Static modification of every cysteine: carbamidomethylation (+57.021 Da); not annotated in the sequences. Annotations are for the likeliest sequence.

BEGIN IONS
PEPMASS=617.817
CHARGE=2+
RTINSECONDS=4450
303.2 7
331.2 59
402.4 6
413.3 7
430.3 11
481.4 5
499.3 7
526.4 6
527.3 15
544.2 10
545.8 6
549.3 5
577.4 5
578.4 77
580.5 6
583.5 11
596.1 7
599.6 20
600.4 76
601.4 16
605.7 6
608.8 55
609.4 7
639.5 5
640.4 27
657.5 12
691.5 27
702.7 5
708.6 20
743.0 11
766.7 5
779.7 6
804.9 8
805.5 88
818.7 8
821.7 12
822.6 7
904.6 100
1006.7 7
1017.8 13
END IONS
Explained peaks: 303.2 a3 | 331.2 b3 | 402.4 a4 | 430.3 b4 | 481.4 y5 | 526.4 b5-18 | 527.3 b5-17 | 544.2 b5 | 578.4 y6 | 608.8 precursor-18^2 | 639.5 b6-18 | 640.4 b6-17 | 657.5 b6 | 691.5 y7 | 805.5 y8 | 904.6 y9 | 1017.8 y10
Candidate: CGIVNLPYGGGK, probability 0.99
Calculated monoisotopic mass: 1233.6176 Da | Bonds covered: 6 of 11 | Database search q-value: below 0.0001 | Species: Staphylococcus aureus | Neutral mass: 1233.619 Da | Order not shown by the fragments: C1-G2, Y8-K12

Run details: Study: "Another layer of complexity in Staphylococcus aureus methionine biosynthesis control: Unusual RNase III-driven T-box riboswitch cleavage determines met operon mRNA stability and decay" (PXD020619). Sample: Staphylococcus aureus subsp. aureus str. Newman. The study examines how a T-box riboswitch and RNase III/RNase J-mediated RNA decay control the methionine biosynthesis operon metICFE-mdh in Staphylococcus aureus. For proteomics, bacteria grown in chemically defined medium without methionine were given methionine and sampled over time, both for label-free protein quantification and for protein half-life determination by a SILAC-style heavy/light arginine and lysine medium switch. Proteins were cut into peptides with trypsin. Fragment ions were generated by CID. Fragment m/z values are accurate only to about 0.5.